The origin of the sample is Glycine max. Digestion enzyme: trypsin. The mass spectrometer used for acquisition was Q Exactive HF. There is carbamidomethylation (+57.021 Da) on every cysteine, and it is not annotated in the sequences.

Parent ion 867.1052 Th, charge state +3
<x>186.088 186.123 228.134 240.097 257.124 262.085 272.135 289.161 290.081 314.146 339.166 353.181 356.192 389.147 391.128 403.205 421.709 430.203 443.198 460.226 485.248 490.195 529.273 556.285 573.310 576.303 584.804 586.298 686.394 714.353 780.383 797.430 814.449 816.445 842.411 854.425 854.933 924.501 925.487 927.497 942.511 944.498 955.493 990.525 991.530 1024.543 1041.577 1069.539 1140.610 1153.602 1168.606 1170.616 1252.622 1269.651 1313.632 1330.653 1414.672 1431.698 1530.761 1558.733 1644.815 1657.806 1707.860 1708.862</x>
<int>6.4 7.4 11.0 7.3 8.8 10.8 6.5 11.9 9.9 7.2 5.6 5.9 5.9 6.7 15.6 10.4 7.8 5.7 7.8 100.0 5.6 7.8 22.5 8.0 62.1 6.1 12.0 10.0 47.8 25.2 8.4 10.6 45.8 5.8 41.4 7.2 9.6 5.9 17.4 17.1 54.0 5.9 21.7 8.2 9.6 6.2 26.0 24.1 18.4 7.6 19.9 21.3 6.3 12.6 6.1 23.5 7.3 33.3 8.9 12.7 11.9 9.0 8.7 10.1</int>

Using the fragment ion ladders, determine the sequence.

The neutral mass calculated from the precursor m/z 867.1052 and charge 3+ is 2598.294 Da.

Starting from water plus a proton (19.018), the y series reads from the C-terminus:
y2 289.161: +270.143 = a gap, perhaps N + R
y3 403.205: +114.044 = N
y4 460.226: +57.021 = G
y5 573.310: +113.084 = L/I
y6 686.394: +113.084 = L/I
y7 814.449: +128.055 = Q
y8 942.511: +128.062 = Q
y9 1041.577: +99.066 = V
y10 1170.616: +129.039 = E
y11 1330.653: +160.037 = C(+57.02)
y12 1431.698: +101.045 = T
y13 1530.761: +99.063 = V
y14 1644.815: +114.054 = N
Whole peptide (MH+) minus the last y ion: 954.49 = a gap (residues unknown)

From a start of one proton (1.007), the b ions read from the N-terminal end:
b 430.203: +429.196 = a gap (residues unknown)
b 529.273: +99.070 = V
b 586.298: +57.025 = G
b 714.353: +128.055 = Q
b 842.411: +128.058 = Q
b 955.493: +113.082 = L/I
b 1069.539: +114.046 = N
b 1168.606: +99.067 = V
b 1269.651: +101.045 = T
b 1558.733: +289.082 = a gap, perhaps C(+57.02) + E
b 1657.806: +99.073 = V

The steps fix [429.196]VGQQLNVTCEVQQLLGN[270.143], where a mass stands for residues that they leave open. L stands for leucine or isoleucine, which have the same mass.

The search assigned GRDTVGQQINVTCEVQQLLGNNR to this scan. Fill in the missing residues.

429.196 Da is GRDT, whose residues add up to 429.197.
270.143 Da is NR, whose residues add up to 270.144.
Peptide mass: 2598.293 Da (calculated).

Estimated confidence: 0.99
Fragment annotation:
- 289.161: y2
- 403.205: y3
- 460.226: y4
- 573.310: y5
- 686.394: y6
- 814.449: y7
- 942.511: y8
- 1041.577: y9
- 1170.616: y10
- 1330.653: y11
- 1431.698: y12
- 1530.761: y13
- 1644.815: y14
- 430.203: b4
- 529.273: b5
- 586.298: b6
- 714.353: b7
- 842.411: b8
- 421.709: b8^2
- 955.493: b9
- 1069.539: b10
- 1168.606: b11
- 584.804: b11^2
- 1269.651: b12
- 1558.733: b14
- 1657.806: b15
- 272.135: y2-17
- 443.198: y4-17
- 556.285: y5-17
- 797.430: y7-17
- 925.487: y8-17
- 1024.543: y9-17
- 1153.602: y10-17
- 1313.632: y11-17
- 1414.672: y12-17
- 1252.622: b12-17
- 927.497: a9
- 1140.610: a11
- 186.088: int(GQ)
- 228.134: int(IN)
- 257.124: int(QQ)
- 262.085: int(TC)
- 290.081: int(CE)
- 314.146: int(GQQ)
- 356.192: int(QIN)
- 389.147: int(CEV)
- 391.128: int(TCE)
- 490.195: int(VTCE)